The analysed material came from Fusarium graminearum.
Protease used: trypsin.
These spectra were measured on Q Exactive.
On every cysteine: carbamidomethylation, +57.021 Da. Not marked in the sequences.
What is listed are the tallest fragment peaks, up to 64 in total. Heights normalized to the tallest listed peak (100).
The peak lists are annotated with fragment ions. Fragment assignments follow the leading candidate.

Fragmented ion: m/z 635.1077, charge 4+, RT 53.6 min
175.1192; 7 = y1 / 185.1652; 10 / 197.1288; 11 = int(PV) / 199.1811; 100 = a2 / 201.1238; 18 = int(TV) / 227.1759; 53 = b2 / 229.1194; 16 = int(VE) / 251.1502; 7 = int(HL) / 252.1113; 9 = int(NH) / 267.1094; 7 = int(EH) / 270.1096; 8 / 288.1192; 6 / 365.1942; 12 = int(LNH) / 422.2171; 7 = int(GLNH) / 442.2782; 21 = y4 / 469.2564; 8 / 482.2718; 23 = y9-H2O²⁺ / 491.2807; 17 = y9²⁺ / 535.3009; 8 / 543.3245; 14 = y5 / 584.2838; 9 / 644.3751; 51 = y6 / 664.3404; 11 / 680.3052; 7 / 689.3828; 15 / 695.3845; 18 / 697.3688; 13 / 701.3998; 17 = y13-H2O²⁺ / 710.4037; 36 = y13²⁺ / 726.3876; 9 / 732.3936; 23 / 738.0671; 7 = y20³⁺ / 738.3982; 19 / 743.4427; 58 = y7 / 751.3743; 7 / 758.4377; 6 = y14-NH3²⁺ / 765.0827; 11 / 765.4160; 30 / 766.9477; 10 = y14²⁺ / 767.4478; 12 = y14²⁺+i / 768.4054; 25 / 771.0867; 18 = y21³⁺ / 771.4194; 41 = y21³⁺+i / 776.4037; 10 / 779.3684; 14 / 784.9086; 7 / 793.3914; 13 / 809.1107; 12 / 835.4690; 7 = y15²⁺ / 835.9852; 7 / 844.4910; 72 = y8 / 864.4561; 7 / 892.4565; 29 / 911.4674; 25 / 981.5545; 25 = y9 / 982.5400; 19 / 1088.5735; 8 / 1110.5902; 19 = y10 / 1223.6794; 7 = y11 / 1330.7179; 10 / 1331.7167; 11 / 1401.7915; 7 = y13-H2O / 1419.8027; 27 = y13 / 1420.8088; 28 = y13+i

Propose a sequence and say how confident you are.
LLVEEGLNHLPVIEHTVTTPIGR
P(correct): 99%

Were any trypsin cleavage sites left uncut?
None.

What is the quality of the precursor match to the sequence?
With a calculated m/z of 635.1076, the error comes to +0.1 ppm.

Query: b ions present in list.
b2.